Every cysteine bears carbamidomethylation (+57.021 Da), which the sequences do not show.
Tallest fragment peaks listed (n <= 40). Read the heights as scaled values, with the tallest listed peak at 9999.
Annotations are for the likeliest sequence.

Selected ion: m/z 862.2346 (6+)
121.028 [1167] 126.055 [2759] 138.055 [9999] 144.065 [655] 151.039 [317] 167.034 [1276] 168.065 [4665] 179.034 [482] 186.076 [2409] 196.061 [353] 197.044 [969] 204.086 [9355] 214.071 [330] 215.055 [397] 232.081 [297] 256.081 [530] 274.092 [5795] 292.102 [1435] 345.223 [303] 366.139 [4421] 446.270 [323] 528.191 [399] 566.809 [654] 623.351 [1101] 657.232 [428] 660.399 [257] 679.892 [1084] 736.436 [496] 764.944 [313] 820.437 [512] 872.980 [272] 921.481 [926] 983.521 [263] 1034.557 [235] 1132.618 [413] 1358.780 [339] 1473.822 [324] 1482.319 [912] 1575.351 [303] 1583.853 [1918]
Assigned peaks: ox HexNAc fragment at 138.055 | ox HexNAc fragment at 144.065 | ox HexNAc-2H2O at 168.065 | ox HexNAc-H2O at 186.076 | ox HexNAc at 204.086 | ox NeuAc-H2O at 274.092 | ox NeuAc at 292.102 | y3 at 345.223 | ox HexHexNAc at 366.139 | y4 at 446.270 | ox Hex2HexNAc at 528.191 | b10++ at 566.809 | b11++ at 623.351 | ox HexHexNAcNeuAc at 657.232 | y6 at 660.399 | b12++ at 679.892 | b13++ at 736.436 | b14++ at 764.944 | y7 at 820.437 | b16++ at 872.980 | y8 at 921.481 | y9 at 1034.557 | b10 at 1132.618 | b12 at 1358.780 | Y0++ at 1482.319 | Y1++ at 1583.853
First choice: LSLHRPALEDLLLGSEAN[Glycan:HexNAc4Hex5NeuAc2]LTCTLTGLR, strong, 90%
Monoisotopic mass: 5167.3634 Da; Error: +0.1 ppm; Explained intensity: 84%; Cleavages seen: 12 of 26; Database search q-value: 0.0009

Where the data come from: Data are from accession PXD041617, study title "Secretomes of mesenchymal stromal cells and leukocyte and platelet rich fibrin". Taxon: Homo sapiens. Conditions of this sample: material: L-PRF conditioned medium; extract: conditioned medium, 3 kDa ultrafiltration. Peptides were produced with trypsin as the protease. Instrument: LTQ Orbitrap Elite, HCD.